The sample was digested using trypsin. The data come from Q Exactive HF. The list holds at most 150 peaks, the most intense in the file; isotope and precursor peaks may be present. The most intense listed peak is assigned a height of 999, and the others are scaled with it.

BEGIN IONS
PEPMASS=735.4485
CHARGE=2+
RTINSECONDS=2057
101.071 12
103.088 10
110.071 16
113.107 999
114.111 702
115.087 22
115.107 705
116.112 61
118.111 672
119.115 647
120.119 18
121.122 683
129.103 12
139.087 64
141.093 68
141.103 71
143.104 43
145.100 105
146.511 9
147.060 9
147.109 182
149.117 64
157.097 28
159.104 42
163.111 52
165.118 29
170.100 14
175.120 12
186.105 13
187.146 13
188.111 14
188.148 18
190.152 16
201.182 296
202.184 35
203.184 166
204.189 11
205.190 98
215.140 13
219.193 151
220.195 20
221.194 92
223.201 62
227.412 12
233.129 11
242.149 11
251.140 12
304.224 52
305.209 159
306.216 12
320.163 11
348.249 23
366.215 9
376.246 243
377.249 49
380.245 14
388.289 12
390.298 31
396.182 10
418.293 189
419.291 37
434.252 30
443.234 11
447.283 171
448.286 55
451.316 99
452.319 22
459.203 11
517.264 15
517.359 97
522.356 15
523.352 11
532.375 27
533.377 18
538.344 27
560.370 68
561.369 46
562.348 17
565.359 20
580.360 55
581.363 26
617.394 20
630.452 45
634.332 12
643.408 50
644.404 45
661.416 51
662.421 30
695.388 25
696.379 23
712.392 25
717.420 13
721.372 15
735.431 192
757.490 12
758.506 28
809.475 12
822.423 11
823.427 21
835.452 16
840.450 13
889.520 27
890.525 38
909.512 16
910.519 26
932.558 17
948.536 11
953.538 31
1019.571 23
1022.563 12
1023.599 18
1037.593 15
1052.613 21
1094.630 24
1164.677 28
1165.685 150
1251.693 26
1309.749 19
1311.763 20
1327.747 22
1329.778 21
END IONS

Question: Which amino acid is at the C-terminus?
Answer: K, lysine.

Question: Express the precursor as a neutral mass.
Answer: First m/z − 1.00728, then × 2: 1468.882 Da.

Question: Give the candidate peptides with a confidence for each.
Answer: [iTRAQ8plex]-IVIQC[Propionamide]SK[iTRAQ8plex] - high

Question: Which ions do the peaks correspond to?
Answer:
101.071 → immonium Q
113.107 → reporter
114.111 → reporter
115.107 → reporter
116.112 → reporter
118.111 → reporter
119.115 → reporter
120.119 → reporter
121.122 → reporter
305.209 → cleaved tag
390.298 → a1
418.293 → b1
451.316 → y1
452.319 → y1 iso1
517.359 → b2
538.344 → y2
630.452 → b3
712.392 → y3
758.506 → b4
823.427 → y4-17
840.450 → y4
932.558 → b5
953.538 → y5
1019.571 → b6
1052.613 → y6

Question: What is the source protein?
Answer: VPS35 endosomal protein-sorting factor-like (VPS35L, A0A8C2SHM3), residues 210 to 216.